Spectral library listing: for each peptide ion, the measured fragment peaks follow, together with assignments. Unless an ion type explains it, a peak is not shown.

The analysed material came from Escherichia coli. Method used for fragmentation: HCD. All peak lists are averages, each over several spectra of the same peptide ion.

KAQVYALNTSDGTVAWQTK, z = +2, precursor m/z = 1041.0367
562.305 / 100 (y4)
633.332 / 86 (y5)
1654.791 / 58 (y15)
359.193 / 45 (y3-NH3)
1307.576 / 45 (y12)
1655.769 / 45 (y15 isotope)
427.263 / 41 (b4)
1005.451 / 41 (y9)
890.454 / 39 (y8)
774.430 / 39 (b7)
1421.681 / 37 (y13 isotope)
399.266 / 37 (a4)
358.211 / 36 (y3-H2O)
1420.677 / 35 (y13)
1491.731 / 35 (y14)
376.214 / 31 (y3)
410.243 / 28 (b4-NH3)
248.161 / 26 (y2)
310.183 / 26 (b3-H2O)
Confidence: confident, 99%

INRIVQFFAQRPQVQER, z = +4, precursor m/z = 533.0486
556.301 / 100 (y9++)
629.835 / 99 (y10++)
703.369 / 86 (y11++)
672.700 / 45 (y16+++)
756.398 / 32 (y6)
724.445 / 32 (b6)
596.387 / 27 (b5)
767.398 / 24 (y12++)
520.782 / 23 (y8++)
175.119 / 21 (y1)
497.319 / 17 (b4)
758.886 / 17 (y12-NH3++)
384.234 / 16 (b3)
871.513 / 15 (b7)
843.519 / 9 (a7)
568.392 / 8 (a5)
634.685 / 7 (y15+++)
287.134 / 7 (y2-NH3)
210.123 / 6 (b2-H2O)
469.323 / 5 (a4)
Confidence: confident, 99%